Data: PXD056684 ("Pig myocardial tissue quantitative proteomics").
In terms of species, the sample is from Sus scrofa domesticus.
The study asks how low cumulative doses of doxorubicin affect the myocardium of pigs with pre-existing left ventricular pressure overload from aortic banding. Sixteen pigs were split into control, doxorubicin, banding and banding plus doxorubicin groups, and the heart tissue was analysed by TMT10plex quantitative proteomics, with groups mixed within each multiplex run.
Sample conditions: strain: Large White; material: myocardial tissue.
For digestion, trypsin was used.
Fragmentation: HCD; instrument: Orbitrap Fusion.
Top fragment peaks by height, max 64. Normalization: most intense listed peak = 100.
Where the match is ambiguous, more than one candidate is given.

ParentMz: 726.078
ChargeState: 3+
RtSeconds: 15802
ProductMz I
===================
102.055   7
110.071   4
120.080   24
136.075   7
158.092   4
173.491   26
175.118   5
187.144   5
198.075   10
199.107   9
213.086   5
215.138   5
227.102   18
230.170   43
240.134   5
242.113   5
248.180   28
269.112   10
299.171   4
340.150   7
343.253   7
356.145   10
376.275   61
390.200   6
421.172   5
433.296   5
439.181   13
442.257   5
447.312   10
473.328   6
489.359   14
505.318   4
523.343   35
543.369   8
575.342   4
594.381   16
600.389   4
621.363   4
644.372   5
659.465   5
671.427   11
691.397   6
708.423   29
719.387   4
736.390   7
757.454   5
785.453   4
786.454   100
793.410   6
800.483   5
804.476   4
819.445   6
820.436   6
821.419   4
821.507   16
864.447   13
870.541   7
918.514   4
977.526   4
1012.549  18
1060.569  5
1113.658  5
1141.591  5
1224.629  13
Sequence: [TMT6plex]-LK[Lactyl]GADPEETILNAFK[TMT6plex] - 0.75
Explained peaks: 376.275 -> y1 | 523.343 -> y2 | 594.381 -> y3 | 708.423 -> y4 | 821.507 -> y5 | 343.253 -> b1 | 543.369 -> b2 | 600.389 -> b3 | 671.427 -> b4 | 786.454 -> b5 | 442.257 -> b6^2 | 1012.549 -> b7 | 1141.591 -> b8 | 691.397 -> y4-NH3 | 804.476 -> y5-NH3 | 1224.629 -> b9-H2O | 187.144 -> internal TI-CO | 199.107 -> internal PE-CO | 213.086 -> internal DP | 215.138 -> internal TI | 227.102 -> internal PE | 299.171 -> internal LNA | 356.145 -> internal PEE | 102.055 -> imm E | 120.080 -> imm F | 230.170 -> cleaved tag